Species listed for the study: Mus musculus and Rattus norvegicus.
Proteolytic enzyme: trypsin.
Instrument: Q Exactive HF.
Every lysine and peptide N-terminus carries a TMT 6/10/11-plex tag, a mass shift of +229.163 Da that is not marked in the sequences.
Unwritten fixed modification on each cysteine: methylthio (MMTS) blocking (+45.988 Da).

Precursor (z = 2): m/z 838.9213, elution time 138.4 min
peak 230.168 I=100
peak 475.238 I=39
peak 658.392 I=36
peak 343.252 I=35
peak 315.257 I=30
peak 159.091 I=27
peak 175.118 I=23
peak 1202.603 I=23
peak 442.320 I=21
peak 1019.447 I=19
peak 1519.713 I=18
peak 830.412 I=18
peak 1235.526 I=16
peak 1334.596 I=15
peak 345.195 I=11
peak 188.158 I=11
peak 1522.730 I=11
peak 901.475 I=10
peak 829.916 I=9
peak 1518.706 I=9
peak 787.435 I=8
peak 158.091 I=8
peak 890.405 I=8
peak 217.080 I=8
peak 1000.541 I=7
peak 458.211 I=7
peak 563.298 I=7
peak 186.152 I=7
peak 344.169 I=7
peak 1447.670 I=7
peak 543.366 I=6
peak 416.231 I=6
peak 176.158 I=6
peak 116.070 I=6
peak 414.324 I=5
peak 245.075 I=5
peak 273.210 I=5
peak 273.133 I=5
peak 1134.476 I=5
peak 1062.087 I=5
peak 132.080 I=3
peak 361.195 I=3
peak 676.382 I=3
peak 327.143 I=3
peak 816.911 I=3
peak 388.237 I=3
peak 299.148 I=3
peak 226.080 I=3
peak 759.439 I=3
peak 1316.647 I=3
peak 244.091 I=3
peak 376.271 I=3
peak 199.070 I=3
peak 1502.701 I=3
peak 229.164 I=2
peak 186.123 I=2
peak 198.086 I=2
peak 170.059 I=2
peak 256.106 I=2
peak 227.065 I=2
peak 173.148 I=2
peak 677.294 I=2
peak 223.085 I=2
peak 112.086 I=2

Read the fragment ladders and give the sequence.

Precursor record: m/z 838.9213 | charge 2+ | neutral mass 1675.828 Da.

The y ions, taken from the C-terminus, build up from water plus a proton (19.018):
y1 175.118: +156.100 = R
y2 361.195: +186.077 = W
y3 475.238: +114.043 = N
y5 677.294: +202.056 = possibly D + S
y7 890.405: +213.111 = possibly G + R, or N + V
y8 1019.447: +129.042 = E
y9 1134.476: +115.029 = D
y10 1235.526: +101.050 = T
y11 1334.596: +99.070 = V
End of the y ladder to MH+: 342.24 = L/I with the terminal +229.16

Reading the b ions from the N-terminus, with a proton (1.007) as the start:
b1 343.252: +342.245 = L/I with the terminal +229.16
b2 442.320: +99.068 = V
b3 543.366: +101.046 = T
b4 658.392: +115.026 = D
b5 787.435: +129.043 = E
b6 901.475: +114.040 = N
b7 1000.541: +99.066 = V
b9 1202.603: +202.062 = possibly A + M, or D + S
b10 1316.647: +114.044 = N
From: last b ion; to: whole peptide (MH+ - H2O); difference: 342.18 = possibly R + W

Combined: LVTDENV(202.062 Da)NWR. These steps give only the mass of each gap. Mass does not tell L from I, so L stands for either.

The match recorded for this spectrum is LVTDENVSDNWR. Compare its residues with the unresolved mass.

- SD: calculated 202.059, observed 202.062
Peptide mass: 1675.837 Da (calculated).

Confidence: high, 99%
Fragment assignments: 112.086 Imm-R-NH3 | 158.091 y1-NH3 | 159.091 Imm-W | 175.118 y1 | 199.070 TD-H2O internal | 217.080 TD internal | 226.080 EN-H2O internal | 227.065 DE-H2O internal | 230.168 cleaved tag | 244.091 EN internal | 245.075 DE internal | 315.257 a1 | 343.252 b1 | 344.169 y2-NH3 | 361.195 y2 | 414.324 a2 | 442.320 b2 | 458.211 y3-NH3 | 475.238 y3 | 543.366 b3 | 658.392 b4 | 677.294 y5 | 759.439 a5 | 787.435 b5 | 829.916 p-H2O(2+) | 830.412 p-NH3(2+) | 890.405 y7 | 901.475 b6 | 1000.541 b7 | 1019.447 y8 | 1134.476 y9 | 1202.603 b9 | 1235.526 y10 | 1316.647 b10 | 1334.596 y11